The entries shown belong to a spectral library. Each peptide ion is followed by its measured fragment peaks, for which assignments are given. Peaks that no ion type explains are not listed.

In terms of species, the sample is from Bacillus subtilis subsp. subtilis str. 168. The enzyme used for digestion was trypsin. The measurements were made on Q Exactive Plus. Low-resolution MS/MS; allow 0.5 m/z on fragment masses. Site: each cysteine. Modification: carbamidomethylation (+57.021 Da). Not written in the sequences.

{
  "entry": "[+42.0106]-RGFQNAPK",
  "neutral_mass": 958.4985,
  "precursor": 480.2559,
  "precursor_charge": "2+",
  "data": [[381.10, 100, "y7^2"], [716.37, 21, "b6"], [688.34, 9, "a6"], [244.26, 7, "y2"], [717.46, 7, "b6 M+1"], [645.35, 6, "b5"], [226.21, 4, "y2-H2O"], [531.32, 3, "b4"], [698.51, 2, "b6-H2O"], [646.37, 2, "b5 M+1"], [315.24, 2, "y3"]]
}
Match probability: 85%